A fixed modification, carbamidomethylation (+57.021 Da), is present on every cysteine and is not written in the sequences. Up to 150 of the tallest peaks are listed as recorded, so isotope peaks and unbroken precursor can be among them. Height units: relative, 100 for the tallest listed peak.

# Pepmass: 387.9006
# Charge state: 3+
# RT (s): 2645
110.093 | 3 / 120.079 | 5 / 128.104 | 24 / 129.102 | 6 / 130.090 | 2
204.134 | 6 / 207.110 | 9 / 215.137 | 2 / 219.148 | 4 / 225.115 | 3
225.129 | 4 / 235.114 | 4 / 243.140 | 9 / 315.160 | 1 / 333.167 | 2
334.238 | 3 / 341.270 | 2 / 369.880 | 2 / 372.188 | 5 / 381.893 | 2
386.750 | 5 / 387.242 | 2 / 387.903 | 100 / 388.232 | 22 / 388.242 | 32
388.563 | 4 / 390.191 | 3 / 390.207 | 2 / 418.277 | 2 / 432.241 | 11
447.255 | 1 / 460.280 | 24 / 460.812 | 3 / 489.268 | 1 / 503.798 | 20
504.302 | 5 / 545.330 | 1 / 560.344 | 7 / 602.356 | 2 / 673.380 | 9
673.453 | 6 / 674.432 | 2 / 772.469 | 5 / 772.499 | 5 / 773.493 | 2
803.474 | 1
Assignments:
387.903: precursor^3+
388.242: precursor^3+ isotope
460.280: y8^2+
128.104: a1
388.232: precursor^3+ isotope
503.798: y9^2+
432.241: y4
243.140: b2
560.344: y5
129.102: y1-H2O
204.134: y2
372.188: b3-H2O
120.079: imm F
504.302: y9^2+ isotope
772.499: y7
225.129: b2-H2O
388.563: precursor^3+ 2nd isotope
130.090: y1-NH3
215.137: a2
333.167: y3
381.893: precursor-H2O^3+
390.207: b3
602.356: b5
773.493: y7 isotope
315.160: y3-H2O
447.255: int. SFVL
489.268: b4
Sequence: [+42.0106]-LSFVLKVEGK, 0.85
Molecular formula: C55H92N12O15 | Mass error: -0.5 ppm | Bonds covered: 8 of 9 | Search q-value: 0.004 | Measured neutral mass: 1160.680 Da | Residues whose order the peaks leave open: G9-K10

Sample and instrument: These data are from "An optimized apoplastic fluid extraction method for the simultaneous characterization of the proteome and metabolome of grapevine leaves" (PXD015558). Origin (species): Vitis vinifera. The study optimises a vacuum-infiltration-centrifugation method to extract apoplastic fluid from grapevine leaves for simultaneous proteome and metabolome profiling. Two cultivars, Trincadeira and Regent, were sampled from clonal plants. Proteins were fractionated by 1D gel and digested in-gel. Sample details: material: leaf apoplastic fluid; extract: apoplastic proteins, methanol/ammonium acetate precipitated, in-gel trypsin digest. Enzymatic digestion was performed using trypsin. Instrument for these spectra: TripleTOF 6600.